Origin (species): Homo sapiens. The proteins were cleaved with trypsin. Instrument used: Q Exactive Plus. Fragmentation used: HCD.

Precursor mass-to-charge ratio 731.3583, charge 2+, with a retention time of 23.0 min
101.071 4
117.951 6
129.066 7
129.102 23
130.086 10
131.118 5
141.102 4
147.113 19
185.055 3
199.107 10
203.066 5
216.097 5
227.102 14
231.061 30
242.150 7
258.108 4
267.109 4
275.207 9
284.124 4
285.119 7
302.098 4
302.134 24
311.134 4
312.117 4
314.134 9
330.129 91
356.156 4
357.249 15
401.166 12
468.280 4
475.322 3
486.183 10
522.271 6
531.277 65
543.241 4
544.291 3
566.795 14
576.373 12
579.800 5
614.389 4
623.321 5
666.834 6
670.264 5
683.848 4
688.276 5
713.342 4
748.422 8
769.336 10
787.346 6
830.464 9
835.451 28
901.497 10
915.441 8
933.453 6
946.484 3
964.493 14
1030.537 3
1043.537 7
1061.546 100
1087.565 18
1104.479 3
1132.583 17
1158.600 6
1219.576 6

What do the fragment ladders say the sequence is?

With a charge of 2+, the precursor at m/z 731.3583 amounts to 1460.702 Da as a neutral molecule.

With water plus a proton (19.018) as the starting point, the y ladder from the C-terminus reads:
y1 147.113: +128.095 = K
y2 275.207: +128.094 = K
y4 475.322: +200.115 = tentatively L/I + S, or T + V, order unknown
y5 576.373: +101.051 = T
y7 748.422: +172.049 = tentatively D + G, order unknown
y8 835.451: +87.029 = S
y9 964.493: +129.042 = E
y10 1061.546: +97.053 = P
y11 1132.583: +71.037 = A
Last y ion to whole peptide (MH+): 329.13 = residues not identified by this step

From the N-terminus, the b series, with one proton (1.007) as its origin:
b2 231.061: +230.054 = possibly D + D
b3 330.129: +99.068 = V
b4 401.166: +71.037 = A

So far the sequence reads [gap 230.054]VAPES[gap 172.049]T[gap 200.115]KK, with masses in place of the unread parts.

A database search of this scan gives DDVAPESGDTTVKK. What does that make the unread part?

230.054 Da is DD, whose residues add up to 230.054.
172.049 Da is GD, whose residues add up to 172.048.
200.115 Da is TV, whose residues add up to 200.116.
Total: 1460.699 Da calculated, 1460.702 Da from the precursor.

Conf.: almost certain
Explained peaks: y10 at 1061.546 | b3 at 330.129 | y10++ at 531.277 | b2 at 231.061 | y8 at 835.451 | a3 at 302.134 | y1-H2O at 129.102 | y1 at 147.113 | y11 at 1132.583 | y3-NH3 at 357.249 | y9 at 964.493 | int PE at 227.102 | y11++ at 566.795 | b4 at 401.166 | y5 at 576.373 | y1-NH3 at 130.086 | int PESGD at 486.183 | int PE-CO at 199.107 | int PES at 314.134 | y2 at 275.207 | y7 at 748.422 | y10-H2O at 1043.537 | y10-H2O++ at 522.271 | a2 at 203.066 | b3-H2O at 312.117 | y9-H2O at 946.484 | y4 at 475.322